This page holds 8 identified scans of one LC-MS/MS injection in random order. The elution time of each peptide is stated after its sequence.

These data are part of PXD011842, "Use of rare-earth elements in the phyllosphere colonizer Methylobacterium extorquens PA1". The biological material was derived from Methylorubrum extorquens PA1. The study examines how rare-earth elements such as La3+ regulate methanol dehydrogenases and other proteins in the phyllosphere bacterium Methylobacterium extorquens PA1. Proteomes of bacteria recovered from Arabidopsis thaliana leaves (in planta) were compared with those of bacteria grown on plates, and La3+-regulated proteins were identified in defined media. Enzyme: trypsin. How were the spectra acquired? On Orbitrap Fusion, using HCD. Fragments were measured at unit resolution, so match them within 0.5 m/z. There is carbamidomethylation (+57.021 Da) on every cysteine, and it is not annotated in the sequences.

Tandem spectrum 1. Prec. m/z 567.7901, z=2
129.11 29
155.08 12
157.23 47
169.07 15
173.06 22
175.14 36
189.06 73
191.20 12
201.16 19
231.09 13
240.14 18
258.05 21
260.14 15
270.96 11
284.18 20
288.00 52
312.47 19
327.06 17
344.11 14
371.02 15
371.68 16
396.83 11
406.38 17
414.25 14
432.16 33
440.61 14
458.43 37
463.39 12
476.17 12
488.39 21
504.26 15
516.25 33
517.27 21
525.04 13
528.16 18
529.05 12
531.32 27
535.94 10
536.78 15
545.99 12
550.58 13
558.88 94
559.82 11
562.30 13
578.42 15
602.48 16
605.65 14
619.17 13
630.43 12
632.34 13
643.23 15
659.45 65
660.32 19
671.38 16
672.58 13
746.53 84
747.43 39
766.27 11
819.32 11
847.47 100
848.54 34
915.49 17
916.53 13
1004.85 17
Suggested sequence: MGVTSGAVAWR
Est. probability: 0.99
Fragment matches:
129.11 29 unknown
155.08 12 unknown
157.23 47 unknown
169.07 15 unknown
173.06 22 unknown
175.14 36 y_1
189.06 73 b_2
191.20 12 unknown
201.16 19 unknown
231.09 13 unknown
240.14 18 unknown
258.05 21 unknown
260.14 15 a_3
270.96 11 unknown
284.18 20 unknown
288.00 52 unknown
312.47 19 unknown
327.06 17 unknown
344.11 14 unknown
371.02 15 unknown
371.68 16 unknown
396.83 11 unknown
406.38 17 unknown
414.25 14 y_3-H2O
432.16 33 y_3
440.61 14 unknown
458.43 37 unknown
463.39 12 unknown
476.17 12 b_5
488.39 21 unknown
504.26 15 unknown
516.25 33 unknown
517.27 21 unknown
525.04 13 unknown
528.16 18 unknown
529.05 12 unknown
531.32 27 y_4
535.94 10 unknown
536.78 15 unknown
545.99 12 unknown
550.58 13 unknown
558.88 94 prec-H2O²⁺
559.82 11 unknown
562.30 13 unknown
578.42 15 unknown
602.48 16 y_5
605.65 14 unknown
619.17 13 unknown
630.43 12 unknown
632.34 13 unknown
643.23 15 unknown
659.45 65 y_6
660.32 19 y_6 isotope
671.38 16 unknown
672.58 13 unknown
746.53 84 y_7
747.43 39 y_7 isotope
766.27 11 unknown
819.32 11 unknown
847.47 100 y_8
848.54 34 y_8 isotope
915.49 17 unknown
916.53 13 unknown
1004.85 17 unknown
Retention time: 48.1 min

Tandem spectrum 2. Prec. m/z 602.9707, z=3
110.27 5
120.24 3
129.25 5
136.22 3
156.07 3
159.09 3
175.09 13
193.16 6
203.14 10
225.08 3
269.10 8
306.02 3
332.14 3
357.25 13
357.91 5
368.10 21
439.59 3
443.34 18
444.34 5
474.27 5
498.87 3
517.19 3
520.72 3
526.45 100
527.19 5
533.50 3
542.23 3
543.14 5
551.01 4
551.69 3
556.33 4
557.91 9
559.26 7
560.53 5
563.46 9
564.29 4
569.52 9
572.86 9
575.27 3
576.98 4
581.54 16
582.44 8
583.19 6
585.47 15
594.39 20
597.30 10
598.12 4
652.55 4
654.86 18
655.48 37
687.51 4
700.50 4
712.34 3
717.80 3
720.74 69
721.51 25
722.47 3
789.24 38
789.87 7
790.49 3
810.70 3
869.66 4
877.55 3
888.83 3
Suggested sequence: TEHMFFEGDRIVAVR
Est. probability: 0.99
Fragment matches:
110.27 5 unknown
120.24 3 unknown
129.25 5 unknown
136.22 3 unknown
156.07 3 unknown
159.09 3 unknown
175.09 13 y_1
193.16 6 unknown
203.14 10 a_2
225.08 3 unknown
269.10 8 unknown
306.02 3 unknown
332.14 3 unknown
357.25 13 y_6²⁺
357.91 5 unknown
368.10 21 b_3
439.59 3 unknown
443.34 18 y_8²⁺
444.34 5 unknown
474.27 5 unknown
498.87 3 unknown
517.19 3 unknown
520.72 3 unknown
526.45 100 y_13³⁺
527.19 5 unknown
533.50 3 unknown
542.23 3 unknown
543.14 5 unknown
551.01 4 unknown
551.69 3 unknown
556.33 4 unknown
557.91 9 unknown
559.26 7 unknown
560.53 5 unknown
563.46 9 y_14-H2O³⁺
564.29 4 unknown
569.52 9 y_14³⁺
572.86 9 unknown
575.27 3 unknown
576.98 4 unknown
581.54 16 y_10²⁺
582.44 8 unknown
583.19 6 unknown
585.47 15 unknown
594.39 20 unknown
597.30 10 prec-H2O³⁺
598.12 4 unknown
652.55 4 unknown
654.86 18 y_11²⁺
655.48 37 unknown
687.51 4 unknown
700.50 4 unknown
712.34 3 unknown
717.80 3 unknown
720.74 69 y_12²⁺
721.51 25 unknown
722.47 3 unknown
789.24 38 y_13²⁺
789.87 7 unknown
790.49 3 unknown
810.70 3 unknown
869.66 4 unknown
877.55 3 unknown
888.83 3 unknown
Retention time: 52.0 min

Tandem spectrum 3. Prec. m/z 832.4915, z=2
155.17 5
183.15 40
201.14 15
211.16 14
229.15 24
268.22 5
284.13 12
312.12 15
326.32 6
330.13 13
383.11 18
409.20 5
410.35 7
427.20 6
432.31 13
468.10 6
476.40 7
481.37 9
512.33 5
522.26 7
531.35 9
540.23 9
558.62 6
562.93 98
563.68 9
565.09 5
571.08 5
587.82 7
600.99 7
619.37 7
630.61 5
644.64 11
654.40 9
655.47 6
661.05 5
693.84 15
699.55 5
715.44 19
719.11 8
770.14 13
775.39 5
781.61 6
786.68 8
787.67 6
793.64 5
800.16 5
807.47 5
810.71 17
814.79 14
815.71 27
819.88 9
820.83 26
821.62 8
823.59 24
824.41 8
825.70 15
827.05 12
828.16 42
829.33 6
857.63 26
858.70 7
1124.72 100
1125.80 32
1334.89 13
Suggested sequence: DLTPIPGIAAAIVGLSR
Est. probability: 0.99
Fragment matches:
155.17 5 unknown
183.15 40 unknown
201.14 15 a_2
211.16 14 b_2-H2O
229.15 24 b_2
268.22 5 unknown
284.13 12 unknown
312.12 15 b_3-H2O
326.32 6 unknown
330.13 13 b_3
383.11 18 unknown
409.20 5 b_4-H2O
410.35 7 unknown
427.20 6 b_4
432.31 13 y_4
468.10 6 unknown
476.40 7 unknown
481.37 9 unknown
512.33 5 a_5
522.26 7 b_5-H2O
531.35 9 y_5
540.23 9 b_5
558.62 6 unknown
562.93 98 y_12²⁺
563.68 9 unknown
565.09 5 unknown
571.08 5 unknown
587.82 7 unknown
600.99 7 unknown
619.37 7 unknown
630.61 5 unknown
644.64 11 y_6
654.40 9 unknown
655.47 6 unknown
661.05 5 unknown
693.84 15 unknown
699.55 5 unknown
715.44 19 y_7
719.11 8 unknown
770.14 13 unknown
775.39 5 unknown
781.61 6 unknown
786.68 8 y_8
787.67 6 unknown
793.64 5 unknown
800.16 5 unknown
807.47 5 b_8
810.71 17 unknown
814.79 14 unknown
815.71 27 unknown
819.88 9 unknown
820.83 26 unknown
821.62 8 unknown
823.59 24 prec-H2O²⁺
824.41 8 unknown
825.70 15 unknown
827.05 12 unknown
828.16 42 unknown
829.33 6 unknown
857.63 26 y_9
858.70 7 y_9 isotope
1124.72 100 y_12
1125.80 32 y_12 isotope
1334.89 13 y_14
Retention time: 108.6 min

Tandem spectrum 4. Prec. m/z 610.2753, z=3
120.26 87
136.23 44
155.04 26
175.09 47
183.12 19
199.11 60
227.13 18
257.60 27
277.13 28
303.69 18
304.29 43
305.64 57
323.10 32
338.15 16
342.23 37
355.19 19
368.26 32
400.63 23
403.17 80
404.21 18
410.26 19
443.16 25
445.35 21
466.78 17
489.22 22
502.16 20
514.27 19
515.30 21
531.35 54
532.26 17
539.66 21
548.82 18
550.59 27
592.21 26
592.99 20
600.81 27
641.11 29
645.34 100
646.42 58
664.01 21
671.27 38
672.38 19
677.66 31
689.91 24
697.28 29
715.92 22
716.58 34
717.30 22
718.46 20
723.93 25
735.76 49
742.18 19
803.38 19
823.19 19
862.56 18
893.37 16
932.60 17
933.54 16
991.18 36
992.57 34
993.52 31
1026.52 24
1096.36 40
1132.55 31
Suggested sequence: (-17.03)-QAFETHAEESANQVER
Est. probability: 0.99
Fragment matches:
120.26 87 imm. F
136.23 44 unknown
155.04 26 a_2
175.09 47 y_1
183.12 19 b_2
199.11 60 unknown
227.13 18 unknown
257.60 27 unknown
277.13 28 unknown
303.69 18 unknown
304.29 43 y_2
305.64 57 unknown
323.10 32 unknown
338.15 16 unknown
342.23 37 unknown
355.19 19 unknown
368.26 32 unknown
400.63 23 unknown
403.17 80 y_3
404.21 18 y_3 isotope
410.26 19 unknown
443.16 25 unknown
445.35 21 unknown
466.78 17 y_8²⁺
489.22 22 unknown
502.16 20 unknown
514.27 19 unknown
515.30 21 unknown
531.35 54 y_4
532.26 17 unknown
539.66 21 unknown
548.82 18 unknown
550.59 27 unknown
592.21 26 unknown
592.99 20 unknown
600.81 27 unknown
641.11 29 unknown
645.34 100 y_5
646.42 58 unknown
664.01 21 unknown
671.27 38 unknown
672.38 19 unknown
677.66 31 unknown
689.91 24 unknown
697.28 29 b_6
715.92 22 unknown
716.58 34 unknown
717.30 22 unknown
718.46 20 unknown
723.93 25 unknown
735.76 49 unknown
742.18 19 unknown
803.38 19 y_7
823.19 19 unknown
862.56 18 unknown
893.37 16 unknown
932.60 17 y_8
933.54 16 unknown
991.18 36 unknown
992.57 34 unknown
993.52 31 unknown
1026.52 24 b_9
1096.36 40 unknown
1132.55 31 y_10
Retention time: 42.3 min

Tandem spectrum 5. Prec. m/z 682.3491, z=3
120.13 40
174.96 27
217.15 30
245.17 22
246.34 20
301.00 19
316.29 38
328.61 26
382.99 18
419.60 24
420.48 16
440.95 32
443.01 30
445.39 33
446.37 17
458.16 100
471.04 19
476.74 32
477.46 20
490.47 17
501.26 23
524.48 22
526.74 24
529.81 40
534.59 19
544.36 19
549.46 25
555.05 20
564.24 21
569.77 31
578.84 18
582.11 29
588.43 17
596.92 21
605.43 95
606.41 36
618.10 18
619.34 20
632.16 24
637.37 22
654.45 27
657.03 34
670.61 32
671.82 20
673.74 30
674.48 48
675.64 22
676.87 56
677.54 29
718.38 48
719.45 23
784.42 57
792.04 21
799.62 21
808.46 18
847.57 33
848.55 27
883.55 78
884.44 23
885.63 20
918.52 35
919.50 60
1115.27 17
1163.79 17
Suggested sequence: IEAHADFVPFAELFPWR
Est. probability: 0.99
Fragment matches:
120.13 40 imm. F
174.96 27 y_1
217.15 30 unknown
245.17 22 unknown
246.34 20 unknown
301.00 19 unknown
316.29 38 unknown
328.61 26 unknown
382.99 18 unknown
419.60 24 unknown
420.48 16 unknown
440.95 32 unknown
443.01 30 unknown
445.39 33 unknown
446.37 17 unknown
458.16 100 y_3
471.04 19 unknown
476.74 32 unknown
477.46 20 unknown
490.47 17 unknown
501.26 23 unknown
524.48 22 y_8-H2O²⁺
526.74 24 unknown
529.81 40 unknown
534.59 19 unknown
544.36 19 unknown
549.46 25 unknown
555.05 20 unknown
564.24 21 b_10²⁺
569.77 31 unknown
578.84 18 unknown
582.11 29 y_9²⁺
588.43 17 y_4-NH3
596.92 21 unknown
605.43 95 y_4
606.41 36 y_4 isotope
618.10 18 unknown
619.34 20 b_6-H2O
632.16 24 unknown
637.37 22 b_6
654.45 27 unknown
657.03 34 unknown
670.61 32 unknown
671.82 20 unknown
673.74 30 unknown
674.48 48 unknown
675.64 22 unknown
676.87 56 unknown
677.54 29 unknown
718.38 48 y_5
719.45 23 y_5 isotope
784.42 57 b_7
792.04 21 unknown
799.62 21 unknown
808.46 18 unknown
847.57 33 y_6
848.55 27 unknown
883.55 78 b_8
884.44 23 b_8 isotope
885.63 20 unknown
918.52 35 y_7
919.50 60 unknown
1115.27 17 unknown
1163.79 17 unknown
Retention time: 102.8 min

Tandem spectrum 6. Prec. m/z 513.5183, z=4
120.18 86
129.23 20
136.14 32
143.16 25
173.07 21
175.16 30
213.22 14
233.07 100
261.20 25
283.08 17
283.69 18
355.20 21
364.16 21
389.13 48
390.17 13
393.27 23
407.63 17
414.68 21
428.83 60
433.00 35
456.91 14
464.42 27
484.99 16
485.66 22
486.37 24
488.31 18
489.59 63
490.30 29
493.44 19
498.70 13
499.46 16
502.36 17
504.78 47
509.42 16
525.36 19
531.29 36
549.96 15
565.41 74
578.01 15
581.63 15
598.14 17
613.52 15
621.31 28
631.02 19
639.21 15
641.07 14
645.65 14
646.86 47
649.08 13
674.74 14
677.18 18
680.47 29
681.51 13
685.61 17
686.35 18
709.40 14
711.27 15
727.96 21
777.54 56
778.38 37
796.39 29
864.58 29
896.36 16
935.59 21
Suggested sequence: LFTVHYHAFASPDYVKR
Est. probability: 0.99
Fragment matches:
120.18 86 imm. F
129.23 20 unknown
136.14 32 imm. Y
143.16 25 unknown
173.07 21 unknown
175.16 30 y_1
213.22 14 unknown
233.07 100 unknown
261.20 25 b_2
283.08 17 unknown
283.69 18 unknown
355.20 21 unknown
364.16 21 unknown
389.13 48 unknown
390.17 13 unknown
393.27 23 unknown
407.63 17 unknown
414.68 21 unknown
428.83 60 unknown
433.00 35 y_7²⁺
456.91 14 unknown
464.42 27 unknown
484.99 16 unknown
485.66 22 b_8²⁺ or y_12³⁺
486.37 24 unknown
488.31 18 unknown
489.59 63 unknown
490.30 29 unknown
493.44 19 unknown
498.70 13 unknown
499.46 16 unknown
502.36 17 unknown
504.78 47 unknown
509.42 16 prec-H2O⁴⁺
525.36 19 unknown
531.29 36 y_13³⁺
549.96 15 b_9-H2O²⁺
565.41 74 y_4
578.01 15 unknown
581.63 15 unknown
598.14 17 unknown
613.52 15 unknown
621.31 28 unknown
631.02 19 unknown
639.21 15 unknown
641.07 14 unknown
645.65 14 unknown
646.86 47 y_16³⁺
649.08 13 unknown
674.74 14 unknown
677.18 18 unknown
680.47 29 y_5
681.51 13 y_5 isotope
685.61 17 unknown
686.35 18 b_12²⁺
709.40 14 unknown
711.27 15 unknown
727.96 21 unknown
777.54 56 y_6
778.38 37 unknown
796.39 29 unknown
864.58 29 y_7
896.36 16 y_15²⁺
935.59 21 y_8
Retention time: 47.2 min

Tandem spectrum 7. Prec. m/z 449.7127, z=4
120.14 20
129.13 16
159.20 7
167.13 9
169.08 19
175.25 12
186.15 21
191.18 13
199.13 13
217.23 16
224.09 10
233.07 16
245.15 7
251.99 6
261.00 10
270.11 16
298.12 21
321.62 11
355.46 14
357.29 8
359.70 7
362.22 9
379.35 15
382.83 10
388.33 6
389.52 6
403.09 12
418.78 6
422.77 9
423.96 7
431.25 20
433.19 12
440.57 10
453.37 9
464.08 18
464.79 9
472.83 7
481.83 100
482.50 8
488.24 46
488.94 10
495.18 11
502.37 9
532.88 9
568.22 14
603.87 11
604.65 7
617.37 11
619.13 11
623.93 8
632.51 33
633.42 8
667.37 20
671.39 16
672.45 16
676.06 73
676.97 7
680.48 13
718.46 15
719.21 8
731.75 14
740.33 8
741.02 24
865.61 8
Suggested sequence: GQMESGAAHYQTFGRR
Est. probability: 0.99
Fragment matches:
120.14 20 imm. F
129.13 16 unknown
159.20 7 unknown
167.13 9 unknown
169.08 19 b_2-NH3
175.25 12 y_1
186.15 21 b_2
191.18 13 unknown
199.13 13 unknown
217.23 16 unknown
224.09 10 unknown
233.07 16 unknown
245.15 7 unknown
251.99 6 unknown
261.00 10 unknown
270.11 16 unknown
298.12 21 unknown
321.62 11 unknown
355.46 14 unknown
357.29 8 unknown
359.70 7 unknown
362.22 9 unknown
379.35 15 unknown
382.83 10 y_6²⁺
388.33 6 y_3
389.52 6 unknown
403.09 12 y_10³⁺
418.78 6 unknown
422.77 9 unknown
423.96 7 unknown
431.25 20 unknown
433.19 12 unknown
440.57 10 unknown
453.37 9 unknown
464.08 18 unknown
464.79 9 unknown
472.83 7 unknown
481.83 100 unknown
482.50 8 unknown
488.24 46 unknown
488.94 10 unknown
495.18 11 unknown
502.37 9 unknown
532.88 9 y_8²⁺
568.22 14 y_9²⁺
603.87 11 y_10²⁺
604.65 7 unknown
617.37 11 unknown
619.13 11 unknown
623.93 8 unknown
632.51 33 y_11²⁺
633.42 8 unknown
667.37 20 unknown
671.39 16 unknown
672.45 16 unknown
676.06 73 y_12²⁺
676.97 7 unknown
680.48 13 unknown
718.46 15 unknown
719.21 8 unknown
731.75 14 unknown
740.33 8 y_13²⁺
741.02 24 unknown
865.61 8 unknown
Retention time: 23.3 min

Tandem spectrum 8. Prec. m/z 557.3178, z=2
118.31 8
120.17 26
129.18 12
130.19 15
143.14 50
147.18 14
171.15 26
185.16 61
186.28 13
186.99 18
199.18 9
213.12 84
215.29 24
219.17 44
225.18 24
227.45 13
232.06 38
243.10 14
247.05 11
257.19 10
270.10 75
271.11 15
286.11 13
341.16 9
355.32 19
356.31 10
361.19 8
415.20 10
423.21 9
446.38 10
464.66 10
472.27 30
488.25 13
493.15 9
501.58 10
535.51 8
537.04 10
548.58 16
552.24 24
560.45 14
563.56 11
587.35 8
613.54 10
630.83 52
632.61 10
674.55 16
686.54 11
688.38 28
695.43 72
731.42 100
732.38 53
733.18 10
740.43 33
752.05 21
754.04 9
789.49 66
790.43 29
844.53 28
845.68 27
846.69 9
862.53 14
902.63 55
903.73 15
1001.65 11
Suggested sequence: LGVLGDIVDGR
Est. probability: 0.99
Fragment matches:
118.31 8 unknown
120.17 26 unknown
129.18 12 unknown
130.19 15 unknown
143.14 50 a_2
147.18 14 unknown
171.15 26 b_2
185.16 61 unknown
186.28 13 unknown
186.99 18 unknown
199.18 9 unknown
213.12 84 unknown
215.29 24 unknown
219.17 44 unknown
225.18 24 unknown
227.45 13 unknown
232.06 38 y_2
243.10 14 unknown
247.05 11 unknown
257.19 10 unknown
270.10 75 b_3
271.11 15 unknown
286.11 13 unknown
341.16 9 unknown
355.32 19 a_4
356.31 10 unknown
361.19 8 unknown
415.20 10 unknown
423.21 9 unknown
446.38 10 y_4
464.66 10 unknown
472.27 30 y_9²⁺
488.25 13 unknown
493.15 9 unknown
501.58 10 unknown
535.51 8 unknown
537.04 10 unknown
548.58 16 prec-H2O²⁺
552.24 24 unknown
560.45 14 unknown
563.56 11 unknown
587.35 8 unknown
613.54 10 unknown
630.83 52 unknown
632.61 10 unknown
674.55 16 unknown
686.54 11 unknown
688.38 28 unknown
695.43 72 unknown
731.42 100 y_7
732.38 53 y_7 isotope
733.18 10 unknown
740.43 33 unknown
752.05 21 unknown
754.04 9 unknown
789.49 66 unknown
790.43 29 unknown
844.53 28 y_8
845.68 27 unknown
846.69 9 unknown
862.53 14 unknown
902.63 55 unknown
903.73 15 unknown
1001.65 11 unknown
Retention time: 68.5 min